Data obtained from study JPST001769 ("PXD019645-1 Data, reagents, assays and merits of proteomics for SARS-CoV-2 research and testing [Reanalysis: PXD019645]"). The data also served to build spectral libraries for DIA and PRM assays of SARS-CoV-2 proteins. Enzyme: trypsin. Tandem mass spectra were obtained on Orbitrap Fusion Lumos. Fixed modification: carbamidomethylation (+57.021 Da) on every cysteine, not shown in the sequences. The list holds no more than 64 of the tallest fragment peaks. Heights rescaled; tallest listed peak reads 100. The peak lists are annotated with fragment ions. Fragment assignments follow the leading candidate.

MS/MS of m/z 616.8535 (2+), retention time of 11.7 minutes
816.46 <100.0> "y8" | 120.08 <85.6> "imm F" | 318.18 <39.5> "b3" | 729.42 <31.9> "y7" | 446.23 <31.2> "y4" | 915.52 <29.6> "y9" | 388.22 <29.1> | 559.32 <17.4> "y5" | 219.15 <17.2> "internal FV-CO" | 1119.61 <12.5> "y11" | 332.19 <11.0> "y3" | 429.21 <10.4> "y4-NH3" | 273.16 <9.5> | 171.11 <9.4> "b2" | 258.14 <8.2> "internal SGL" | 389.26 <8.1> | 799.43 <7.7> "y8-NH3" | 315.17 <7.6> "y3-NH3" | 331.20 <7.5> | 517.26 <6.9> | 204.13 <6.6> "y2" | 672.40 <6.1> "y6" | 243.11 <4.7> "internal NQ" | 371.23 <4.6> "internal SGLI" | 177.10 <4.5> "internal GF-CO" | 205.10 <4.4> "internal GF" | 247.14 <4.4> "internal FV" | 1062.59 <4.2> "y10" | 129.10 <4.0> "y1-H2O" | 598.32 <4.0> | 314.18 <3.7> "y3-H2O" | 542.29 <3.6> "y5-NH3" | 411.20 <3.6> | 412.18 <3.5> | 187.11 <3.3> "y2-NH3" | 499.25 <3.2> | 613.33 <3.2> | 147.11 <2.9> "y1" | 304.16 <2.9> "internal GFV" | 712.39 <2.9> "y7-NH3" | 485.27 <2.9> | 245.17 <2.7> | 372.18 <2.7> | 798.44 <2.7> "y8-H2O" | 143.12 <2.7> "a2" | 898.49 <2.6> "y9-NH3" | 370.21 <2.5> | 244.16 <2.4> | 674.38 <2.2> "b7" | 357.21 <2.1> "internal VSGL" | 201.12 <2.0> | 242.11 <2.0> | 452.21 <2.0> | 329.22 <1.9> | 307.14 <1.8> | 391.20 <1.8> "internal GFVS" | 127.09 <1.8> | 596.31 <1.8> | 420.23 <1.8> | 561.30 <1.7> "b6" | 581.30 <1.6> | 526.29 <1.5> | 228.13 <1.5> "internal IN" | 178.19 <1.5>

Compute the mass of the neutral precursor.
1231.692 Da; that is (m/z − 1.00728) times 2.

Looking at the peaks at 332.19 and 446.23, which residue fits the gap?
The spacing of 114.04 matches asparagine (N), whose residue mass is 114.04.

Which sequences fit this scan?
LGFVSGLINQGK (prob. 99%)

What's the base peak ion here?
The m/z 816.46 peak is y8, meaning the last 8 residues (SGLINQGK), charge 1+.

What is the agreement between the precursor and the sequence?
The error is 0.0 ppm relative to the theoretical m/z of 616.8535.

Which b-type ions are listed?
b2, b3, b6 and b7.